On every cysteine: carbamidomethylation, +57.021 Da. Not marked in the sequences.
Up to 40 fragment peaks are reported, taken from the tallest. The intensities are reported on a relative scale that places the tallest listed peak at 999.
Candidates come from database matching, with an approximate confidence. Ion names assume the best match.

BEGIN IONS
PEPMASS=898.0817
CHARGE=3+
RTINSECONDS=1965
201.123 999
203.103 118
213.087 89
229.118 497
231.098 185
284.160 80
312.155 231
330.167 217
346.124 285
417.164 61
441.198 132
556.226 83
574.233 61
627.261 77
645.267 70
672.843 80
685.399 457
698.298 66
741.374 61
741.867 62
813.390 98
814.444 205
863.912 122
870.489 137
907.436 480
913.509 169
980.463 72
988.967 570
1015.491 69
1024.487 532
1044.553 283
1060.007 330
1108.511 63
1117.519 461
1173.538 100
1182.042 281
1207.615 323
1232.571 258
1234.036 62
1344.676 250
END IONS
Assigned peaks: y6 685.399, y7 814.444, y8 913.509, y9 1044.553, y10 1207.615, y11 1344.676, y11^2 672.843, y12^2 741.374, y14^2 813.390, y15^2 863.912, y16^2 907.436, y17^2 988.967, y18^2 1024.487, y19^2 1060.007, y20^2 1117.519, y21^2 1182.042, y22^2 1232.571, b2 229.118, b3 330.167, b5 574.233, b6 645.267, y17-17^2 980.463, y18-18^2 1015.491, y20-18^2 1108.511, y21-17^2 1173.538, b3-18 312.155, b4-18 441.198, b5-18 556.226, b6-18 627.261, b7-18 698.298, a2 201.123, int(TE-28) 203.103, int(TE-18) 213.087, int(TE) 231.098, int(TED) 346.124, int(TEDA) 417.164
Possible peptides:
1. DLTEDAAYSTSGHHYMVEPTLQAR (prob. 99%)
Elemental formula: C115H174N32O41S | Precursor error: -0.1 ppm | Explained intensity: 96% | Cleavages seen: 16 of 23 | Source protein: Alginate export domain-containing protein (MXAN_3830, Q1D5R1) | Residues: 161-184 | Taxon: Myxococcus xanthus | Observed mass: 2691.223 Da | Stretches of unproven order: D1-L2, S11-G12, P19-R24

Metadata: The material is from Myxococcus xanthus DK 1622. Conditions of this sample: strain: DK1622 derivative. Protein digestion was performed with trypsin. Mass spectrometer used: Q Exactive.